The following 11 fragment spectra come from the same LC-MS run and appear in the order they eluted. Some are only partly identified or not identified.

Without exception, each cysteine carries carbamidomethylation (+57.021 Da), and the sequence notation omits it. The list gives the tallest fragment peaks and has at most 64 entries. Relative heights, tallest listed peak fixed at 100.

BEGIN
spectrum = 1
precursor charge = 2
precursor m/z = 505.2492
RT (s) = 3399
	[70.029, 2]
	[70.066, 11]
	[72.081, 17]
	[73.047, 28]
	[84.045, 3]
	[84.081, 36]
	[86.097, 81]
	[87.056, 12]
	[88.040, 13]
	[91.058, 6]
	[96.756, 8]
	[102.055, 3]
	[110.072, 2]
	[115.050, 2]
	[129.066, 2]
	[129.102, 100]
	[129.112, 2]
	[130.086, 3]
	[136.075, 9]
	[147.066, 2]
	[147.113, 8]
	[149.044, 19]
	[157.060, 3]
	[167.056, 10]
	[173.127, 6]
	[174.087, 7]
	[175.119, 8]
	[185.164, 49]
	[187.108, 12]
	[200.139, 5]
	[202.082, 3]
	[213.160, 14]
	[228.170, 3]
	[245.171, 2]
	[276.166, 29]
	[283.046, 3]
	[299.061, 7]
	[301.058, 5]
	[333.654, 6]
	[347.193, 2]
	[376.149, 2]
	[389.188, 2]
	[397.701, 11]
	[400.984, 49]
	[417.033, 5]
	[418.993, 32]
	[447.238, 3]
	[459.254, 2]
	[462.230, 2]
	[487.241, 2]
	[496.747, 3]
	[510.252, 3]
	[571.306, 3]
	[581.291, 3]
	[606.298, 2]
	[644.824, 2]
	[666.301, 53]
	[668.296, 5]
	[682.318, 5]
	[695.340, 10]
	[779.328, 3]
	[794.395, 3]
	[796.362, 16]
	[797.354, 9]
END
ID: NSLNAYAEK
Reliability: 65%
Ions assigned:
m/z 129.102: y1-H2O
m/z 86.097: imm(L/I)
m/z 84.081: imm(K-NH3)
m/z 87.056: a1
m/z 695.340: y6
m/z 136.075: imm(Y)
m/z 147.113: y1
m/z 174.087: a2
m/z 202.082: b2
m/z 84.045: imm(E-H2O)
m/z 581.291: y5
m/z 510.252: y4
m/z 130.086: y1-NH3
m/z 102.055: imm(E)
m/z 347.193: y3

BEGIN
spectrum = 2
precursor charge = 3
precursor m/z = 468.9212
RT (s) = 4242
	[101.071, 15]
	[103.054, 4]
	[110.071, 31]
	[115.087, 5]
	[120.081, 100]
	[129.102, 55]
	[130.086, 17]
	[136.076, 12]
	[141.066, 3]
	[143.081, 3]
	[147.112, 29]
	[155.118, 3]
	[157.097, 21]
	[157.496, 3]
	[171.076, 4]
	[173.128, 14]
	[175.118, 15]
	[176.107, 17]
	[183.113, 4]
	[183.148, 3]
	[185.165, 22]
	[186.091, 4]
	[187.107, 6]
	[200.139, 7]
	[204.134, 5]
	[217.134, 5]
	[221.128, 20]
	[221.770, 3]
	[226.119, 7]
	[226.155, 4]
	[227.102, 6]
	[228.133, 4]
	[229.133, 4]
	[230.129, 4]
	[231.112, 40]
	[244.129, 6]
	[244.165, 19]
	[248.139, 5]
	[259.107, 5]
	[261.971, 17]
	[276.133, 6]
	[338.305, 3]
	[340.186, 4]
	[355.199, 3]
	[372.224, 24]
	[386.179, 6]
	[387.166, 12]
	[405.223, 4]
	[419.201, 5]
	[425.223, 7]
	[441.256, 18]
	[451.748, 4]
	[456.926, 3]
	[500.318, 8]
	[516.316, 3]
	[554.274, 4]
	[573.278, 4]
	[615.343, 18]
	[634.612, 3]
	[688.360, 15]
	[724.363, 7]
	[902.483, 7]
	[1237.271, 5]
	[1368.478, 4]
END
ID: none found

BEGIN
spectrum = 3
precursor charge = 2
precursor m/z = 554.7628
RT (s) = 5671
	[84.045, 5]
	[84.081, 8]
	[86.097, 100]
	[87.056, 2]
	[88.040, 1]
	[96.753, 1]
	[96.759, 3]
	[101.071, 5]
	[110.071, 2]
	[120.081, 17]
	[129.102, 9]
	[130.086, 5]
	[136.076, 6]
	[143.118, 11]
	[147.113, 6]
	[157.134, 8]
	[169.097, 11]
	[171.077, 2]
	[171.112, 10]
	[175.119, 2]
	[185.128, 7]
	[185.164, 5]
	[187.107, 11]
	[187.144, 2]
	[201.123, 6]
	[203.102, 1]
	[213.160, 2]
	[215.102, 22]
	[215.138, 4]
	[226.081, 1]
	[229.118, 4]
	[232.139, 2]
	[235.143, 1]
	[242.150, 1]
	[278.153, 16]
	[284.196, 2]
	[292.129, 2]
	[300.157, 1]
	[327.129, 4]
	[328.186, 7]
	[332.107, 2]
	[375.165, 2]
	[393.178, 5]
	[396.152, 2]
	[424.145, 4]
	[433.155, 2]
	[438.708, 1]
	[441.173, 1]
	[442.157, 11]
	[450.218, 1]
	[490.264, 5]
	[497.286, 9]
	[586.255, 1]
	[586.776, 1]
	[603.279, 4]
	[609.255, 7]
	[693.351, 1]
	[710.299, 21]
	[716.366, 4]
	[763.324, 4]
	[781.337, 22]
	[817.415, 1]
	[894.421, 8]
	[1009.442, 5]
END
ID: VDPSSSEIM(+15.99)K
Reliability: 30%
Ions assigned:
m/z 86.097: imm(L/I)
m/z 215.102: b2
m/z 187.107: a2
m/z 129.102: y1-H2O
m/z 894.421: y8
m/z 84.081: imm(K-NH3)
m/z 147.113: y1
m/z 84.045: imm(E-H2O)
m/z 130.086: y1-NH3
m/z 1009.442: y9
m/z 88.040: imm(D)
m/z 438.708: y8-H2O²⁺

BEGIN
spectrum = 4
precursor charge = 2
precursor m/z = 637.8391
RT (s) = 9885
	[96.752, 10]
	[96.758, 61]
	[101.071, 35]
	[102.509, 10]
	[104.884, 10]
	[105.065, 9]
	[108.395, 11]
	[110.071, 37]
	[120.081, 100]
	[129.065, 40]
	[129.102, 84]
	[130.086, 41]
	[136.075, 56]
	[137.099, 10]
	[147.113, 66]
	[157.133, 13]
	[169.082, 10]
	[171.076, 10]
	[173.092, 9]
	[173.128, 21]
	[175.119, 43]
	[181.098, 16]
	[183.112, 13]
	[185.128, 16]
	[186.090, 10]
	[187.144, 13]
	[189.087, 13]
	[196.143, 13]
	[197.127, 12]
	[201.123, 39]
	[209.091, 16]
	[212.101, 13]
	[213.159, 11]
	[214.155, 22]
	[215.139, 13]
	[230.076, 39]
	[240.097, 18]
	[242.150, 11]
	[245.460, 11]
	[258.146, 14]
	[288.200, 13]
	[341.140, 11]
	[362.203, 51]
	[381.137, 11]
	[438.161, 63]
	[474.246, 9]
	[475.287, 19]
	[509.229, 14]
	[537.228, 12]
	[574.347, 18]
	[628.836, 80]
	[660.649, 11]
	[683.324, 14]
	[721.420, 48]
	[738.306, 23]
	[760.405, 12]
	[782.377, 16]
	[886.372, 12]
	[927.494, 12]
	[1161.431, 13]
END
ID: QPDGGVFVLSQK
Reliability: 95%
Ions assigned:
m/z 120.081: imm(F)
m/z 129.102: y1-H2O
m/z 628.836: parent-H2O²⁺
m/z 147.113: y1
m/z 438.161: b5-NH3
m/z 362.203: y3
m/z 721.420: y6
m/z 130.086: y1-NH3
m/z 230.076: int(DGG)
m/z 201.123: int(LS)
m/z 101.071: a1
m/z 173.128: int(LS-CO)
m/z 475.287: y4
m/z 574.347: y5
m/z 782.377: b8-H2O
m/z 209.091: b2-NH3
m/z 683.324: b7-H2O
m/z 258.146: y2-NH3
m/z 183.112: int(LS-H2O)
m/z 537.228: b6-NH3
m/z 381.137: b4-NH3
m/z 341.140: b3
m/z 213.159: int(VL)

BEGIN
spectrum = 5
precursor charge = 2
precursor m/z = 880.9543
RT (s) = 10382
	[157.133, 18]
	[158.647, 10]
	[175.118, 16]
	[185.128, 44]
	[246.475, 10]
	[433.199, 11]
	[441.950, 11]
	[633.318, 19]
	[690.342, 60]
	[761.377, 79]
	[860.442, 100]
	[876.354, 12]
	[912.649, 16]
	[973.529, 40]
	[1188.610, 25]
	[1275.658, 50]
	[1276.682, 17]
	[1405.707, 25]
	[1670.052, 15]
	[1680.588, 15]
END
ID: no peptide assigned

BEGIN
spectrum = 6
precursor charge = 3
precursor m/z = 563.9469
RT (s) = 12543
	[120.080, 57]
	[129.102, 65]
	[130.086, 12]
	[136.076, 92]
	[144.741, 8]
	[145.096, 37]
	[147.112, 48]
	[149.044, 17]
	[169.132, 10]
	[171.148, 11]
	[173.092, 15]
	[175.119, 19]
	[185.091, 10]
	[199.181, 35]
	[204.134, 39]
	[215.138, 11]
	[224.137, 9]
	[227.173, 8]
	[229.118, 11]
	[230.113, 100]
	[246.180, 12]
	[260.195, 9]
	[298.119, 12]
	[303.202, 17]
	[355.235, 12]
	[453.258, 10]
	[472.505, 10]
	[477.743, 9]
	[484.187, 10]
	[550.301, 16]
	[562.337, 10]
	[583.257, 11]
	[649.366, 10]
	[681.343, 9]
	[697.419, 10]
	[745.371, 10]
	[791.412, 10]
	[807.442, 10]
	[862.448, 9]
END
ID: no peptide assigned

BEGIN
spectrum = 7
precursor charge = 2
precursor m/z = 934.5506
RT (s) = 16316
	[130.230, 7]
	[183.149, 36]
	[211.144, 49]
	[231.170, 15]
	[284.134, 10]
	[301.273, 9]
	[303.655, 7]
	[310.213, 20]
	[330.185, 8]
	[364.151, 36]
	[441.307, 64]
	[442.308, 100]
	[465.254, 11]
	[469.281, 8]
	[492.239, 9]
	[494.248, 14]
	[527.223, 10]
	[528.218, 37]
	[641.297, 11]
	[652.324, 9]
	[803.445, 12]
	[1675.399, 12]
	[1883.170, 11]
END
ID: LPSGGTGKLRLLEVVSNK
Reliability: 45%
Ions assigned:
m/z 211.144: b2
m/z 183.149: a2

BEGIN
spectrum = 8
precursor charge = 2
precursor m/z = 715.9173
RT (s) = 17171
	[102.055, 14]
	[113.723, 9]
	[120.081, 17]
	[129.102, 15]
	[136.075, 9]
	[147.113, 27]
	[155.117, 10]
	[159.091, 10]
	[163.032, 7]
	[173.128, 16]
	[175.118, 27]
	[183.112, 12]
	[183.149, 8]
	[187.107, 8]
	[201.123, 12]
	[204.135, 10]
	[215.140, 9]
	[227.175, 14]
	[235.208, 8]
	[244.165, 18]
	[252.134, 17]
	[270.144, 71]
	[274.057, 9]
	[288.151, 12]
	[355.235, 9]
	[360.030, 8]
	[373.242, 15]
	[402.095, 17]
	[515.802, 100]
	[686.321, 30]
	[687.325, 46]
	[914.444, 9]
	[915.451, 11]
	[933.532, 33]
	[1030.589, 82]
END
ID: ISSLPPITFTLGGK
Reliability: 90%
Ions assigned:
m/z 515.802: y10²⁺
m/z 1030.589: y10
m/z 270.144: b3-H2O
m/z 933.532: y9
m/z 147.113: y1
m/z 120.081: imm(F)
m/z 173.128: a2
m/z 129.102: y1-H2O
m/z 201.123: b2
m/z 288.151: b3
m/z 183.112: b2-H2O
m/z 204.135: y2
m/z 215.140: int(IT)
m/z 187.107: y2-NH3

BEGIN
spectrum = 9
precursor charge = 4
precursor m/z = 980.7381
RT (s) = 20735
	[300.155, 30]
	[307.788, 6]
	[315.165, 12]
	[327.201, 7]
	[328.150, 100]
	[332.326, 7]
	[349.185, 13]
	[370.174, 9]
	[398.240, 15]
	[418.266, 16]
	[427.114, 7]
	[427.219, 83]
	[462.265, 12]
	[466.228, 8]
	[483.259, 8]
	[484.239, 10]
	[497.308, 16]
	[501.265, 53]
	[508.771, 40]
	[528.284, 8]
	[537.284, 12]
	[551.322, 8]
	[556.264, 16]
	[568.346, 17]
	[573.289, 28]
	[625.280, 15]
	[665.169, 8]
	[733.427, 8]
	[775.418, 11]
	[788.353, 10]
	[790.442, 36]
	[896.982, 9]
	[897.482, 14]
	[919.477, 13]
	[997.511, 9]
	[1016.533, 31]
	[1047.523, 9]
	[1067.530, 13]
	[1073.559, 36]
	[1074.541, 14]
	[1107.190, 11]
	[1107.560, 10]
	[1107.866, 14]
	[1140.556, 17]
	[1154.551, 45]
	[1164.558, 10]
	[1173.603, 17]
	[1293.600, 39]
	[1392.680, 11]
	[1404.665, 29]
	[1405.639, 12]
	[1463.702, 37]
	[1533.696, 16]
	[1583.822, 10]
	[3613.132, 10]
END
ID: not identified

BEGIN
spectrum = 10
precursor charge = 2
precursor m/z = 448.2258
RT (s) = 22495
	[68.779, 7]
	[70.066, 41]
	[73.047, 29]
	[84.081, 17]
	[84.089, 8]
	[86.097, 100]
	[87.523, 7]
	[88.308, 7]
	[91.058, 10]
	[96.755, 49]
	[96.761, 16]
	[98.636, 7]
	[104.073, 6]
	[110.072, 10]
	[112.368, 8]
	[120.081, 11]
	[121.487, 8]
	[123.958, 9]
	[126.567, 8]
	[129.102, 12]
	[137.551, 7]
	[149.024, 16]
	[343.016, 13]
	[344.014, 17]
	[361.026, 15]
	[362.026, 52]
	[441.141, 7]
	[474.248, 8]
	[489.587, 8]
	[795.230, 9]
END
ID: no reliable match

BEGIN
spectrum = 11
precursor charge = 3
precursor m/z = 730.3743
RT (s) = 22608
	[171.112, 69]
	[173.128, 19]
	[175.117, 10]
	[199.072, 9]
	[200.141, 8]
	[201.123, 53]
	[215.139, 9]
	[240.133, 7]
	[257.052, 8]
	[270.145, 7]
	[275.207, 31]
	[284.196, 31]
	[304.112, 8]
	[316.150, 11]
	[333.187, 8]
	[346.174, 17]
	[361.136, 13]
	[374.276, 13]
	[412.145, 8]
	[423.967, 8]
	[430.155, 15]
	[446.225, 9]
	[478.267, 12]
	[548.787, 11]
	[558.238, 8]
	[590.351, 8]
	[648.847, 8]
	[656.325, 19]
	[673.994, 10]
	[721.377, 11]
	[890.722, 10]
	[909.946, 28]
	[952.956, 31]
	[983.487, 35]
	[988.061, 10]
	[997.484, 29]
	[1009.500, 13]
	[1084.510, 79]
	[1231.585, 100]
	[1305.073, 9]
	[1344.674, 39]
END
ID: not identified

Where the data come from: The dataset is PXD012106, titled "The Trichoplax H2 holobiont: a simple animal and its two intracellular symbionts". The origin of the sample is Trichoplax sp. H2. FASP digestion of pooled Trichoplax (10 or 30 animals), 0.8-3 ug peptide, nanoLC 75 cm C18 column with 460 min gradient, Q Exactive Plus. Conditions of this sample: material: whole animals. The peptides result from digestion with trypsin. MS/MS fragmentation: HCD.